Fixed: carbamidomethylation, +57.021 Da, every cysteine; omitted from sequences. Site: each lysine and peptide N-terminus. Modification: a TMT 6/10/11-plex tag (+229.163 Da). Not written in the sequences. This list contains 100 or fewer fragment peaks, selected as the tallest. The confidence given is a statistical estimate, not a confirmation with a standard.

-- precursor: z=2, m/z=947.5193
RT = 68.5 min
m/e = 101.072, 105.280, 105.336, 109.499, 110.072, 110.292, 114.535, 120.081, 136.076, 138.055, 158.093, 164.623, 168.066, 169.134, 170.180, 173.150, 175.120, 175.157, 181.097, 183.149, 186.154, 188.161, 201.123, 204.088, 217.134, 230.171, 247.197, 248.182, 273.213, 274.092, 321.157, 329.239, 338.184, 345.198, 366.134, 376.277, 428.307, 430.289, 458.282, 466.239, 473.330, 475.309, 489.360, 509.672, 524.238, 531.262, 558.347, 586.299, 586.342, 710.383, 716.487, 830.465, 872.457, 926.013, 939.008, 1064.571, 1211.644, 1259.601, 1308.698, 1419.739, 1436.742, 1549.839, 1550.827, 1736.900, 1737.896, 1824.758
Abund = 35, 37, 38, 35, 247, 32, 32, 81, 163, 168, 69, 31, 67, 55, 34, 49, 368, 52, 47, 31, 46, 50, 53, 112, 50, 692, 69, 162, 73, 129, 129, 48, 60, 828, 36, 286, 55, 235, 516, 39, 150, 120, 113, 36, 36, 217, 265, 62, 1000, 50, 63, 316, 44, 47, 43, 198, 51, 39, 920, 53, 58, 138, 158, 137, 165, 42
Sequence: DLQPFPTTQSLVYR
How sure: 99%
Modified residues: only the fixed ones; Precursor error: +2.2 ppm; Backbone bonds with an ion: 7 of 13; From protein: Ribosome biogenesis protein BOP1 (BOP1, A0A669ERK1)
What each peak is: {"101.07": "immonium Q", "120.08": "immonium F", "136.08": "immonium Y", "158.09": "y1-NH3", "175.12": "y1", "201.12": "int(SL)", "230.17": "tag ion", "321.16": "y2-NH3", "338.18": "y2", "345.20": "b1", "430.29": "a2", "458.28": "b2", "558.35": "a3", "586.34": "b3", "830.47": "b5", "939.01": "precursor-NH3++", "1064.57": "y9", "1211.64": "y10", "1308.70": "y11", "1419.74": "y12-NH3", "1549.84": "y13"}

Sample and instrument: Organism(s): Oreochromis niloticus niloticus. Recorded for this sample: fraction: 5. For digestion, trypsin was used. Fragmentation by HCD; spectra measured on Q Exactive.